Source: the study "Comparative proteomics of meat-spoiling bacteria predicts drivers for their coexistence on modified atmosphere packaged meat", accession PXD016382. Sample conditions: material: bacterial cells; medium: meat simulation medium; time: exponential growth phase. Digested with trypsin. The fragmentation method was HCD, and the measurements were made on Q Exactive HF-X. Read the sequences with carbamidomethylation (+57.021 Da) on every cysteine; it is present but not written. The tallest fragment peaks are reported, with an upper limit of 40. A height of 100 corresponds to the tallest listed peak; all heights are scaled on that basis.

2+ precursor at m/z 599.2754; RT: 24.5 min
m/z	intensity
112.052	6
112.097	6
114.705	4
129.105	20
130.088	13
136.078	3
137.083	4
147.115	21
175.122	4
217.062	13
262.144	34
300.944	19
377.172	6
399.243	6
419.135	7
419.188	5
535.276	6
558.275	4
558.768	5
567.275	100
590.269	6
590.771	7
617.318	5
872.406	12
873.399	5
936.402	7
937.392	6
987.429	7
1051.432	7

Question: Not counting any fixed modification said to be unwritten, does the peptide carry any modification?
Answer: Yes, it is modified: oxidation on M7.

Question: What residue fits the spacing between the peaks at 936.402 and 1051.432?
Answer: The residue matching the gap of 115.030 is aspartate (D), residue mass 115.027.

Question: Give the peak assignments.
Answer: 147.115 [y1 +K], 262.144 [y2 +D], 377.172 [y3 +D], 399.243 [b3 +RIE], 617.318 [b5 +SM], 936.402 [b8 +GM(+15.99)D], 1051.432 [b9 +D], 129.105 [y1-H2O], 130.088 [y1-NH3], 872.406 [b8-CH4SO], 987.429 [b9-CH4SO], 567.275 [precursor-CH4SO^2], 590.269 [precursor-H2O^2], 590.771 [precursor-H2O^2+i]

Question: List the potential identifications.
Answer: RIESMGM(+15.99)DDK, 0.85; alternatively RIESM(+15.99)GMDDK, 0.15
Same sequence; the site is what is uncertain.

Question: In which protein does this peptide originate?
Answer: Transcription termination/antitermination protein NusG (nusG, A0A1D2L4X2, Brochothrix thermosphacta), residues 25 to 34.

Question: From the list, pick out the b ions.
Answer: b3, b5, b8 and b9.